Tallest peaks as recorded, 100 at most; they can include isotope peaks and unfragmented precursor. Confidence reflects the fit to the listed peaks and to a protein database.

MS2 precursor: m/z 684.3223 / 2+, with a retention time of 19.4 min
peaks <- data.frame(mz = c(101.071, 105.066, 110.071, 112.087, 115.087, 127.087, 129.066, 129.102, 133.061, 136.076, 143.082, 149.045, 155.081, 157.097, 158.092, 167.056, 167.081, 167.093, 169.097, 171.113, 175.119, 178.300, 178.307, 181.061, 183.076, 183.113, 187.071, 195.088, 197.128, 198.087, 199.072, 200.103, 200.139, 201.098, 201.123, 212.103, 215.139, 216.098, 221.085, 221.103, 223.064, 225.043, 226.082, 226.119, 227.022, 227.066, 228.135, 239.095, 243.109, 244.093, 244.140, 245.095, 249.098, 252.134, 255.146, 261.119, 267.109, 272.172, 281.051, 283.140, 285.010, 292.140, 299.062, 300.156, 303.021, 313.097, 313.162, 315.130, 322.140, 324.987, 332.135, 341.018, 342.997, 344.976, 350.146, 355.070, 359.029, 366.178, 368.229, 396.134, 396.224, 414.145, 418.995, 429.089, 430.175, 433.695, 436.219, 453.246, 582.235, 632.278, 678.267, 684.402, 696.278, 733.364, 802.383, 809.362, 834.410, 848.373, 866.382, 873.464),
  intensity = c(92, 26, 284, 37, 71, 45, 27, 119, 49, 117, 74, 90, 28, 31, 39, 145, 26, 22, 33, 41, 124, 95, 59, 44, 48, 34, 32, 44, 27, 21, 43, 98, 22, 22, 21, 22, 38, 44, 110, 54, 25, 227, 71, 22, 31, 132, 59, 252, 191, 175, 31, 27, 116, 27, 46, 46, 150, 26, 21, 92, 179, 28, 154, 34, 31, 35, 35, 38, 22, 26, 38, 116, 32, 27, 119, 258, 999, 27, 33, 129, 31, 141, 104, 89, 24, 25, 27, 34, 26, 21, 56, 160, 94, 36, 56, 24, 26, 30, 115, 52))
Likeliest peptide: EHM(ox)PANIGVAAQN
Conf.: 99%
Share of listed intensity explained: 26%
Bonds covered: 8 of 12
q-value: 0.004
Cleavage: one end was not made by the enzyme
Stretches of unproven order: E1-H2, P4-A5, V9-A11
Marked peaks: immonium Q 101.071, immonium H 110.071, y1 133.061, y2-H2O 243.109, y2-NH3 244.093, y2-NH3 M+1 245.095, b2-H2O 249.098, y2 261.119, b2 267.109, y3-NH3 315.130, b3-CH4SO 350.146, b3-H2O 396.134, b3 414.145, b8^2+ 433.695, b5 582.235, b6-CH4SO 632.278, b6-H2O 678.267, b6 696.278, b8-CH4SO 802.383, b7 809.362, b8-H2O 848.373, b8 866.382

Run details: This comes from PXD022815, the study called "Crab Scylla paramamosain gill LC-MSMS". This one is from Scylla paramamosain. The protease here was trypsin. Tandem mass spectra were obtained on Orbitrap Fusion Lumos by means of HCD fragmentation.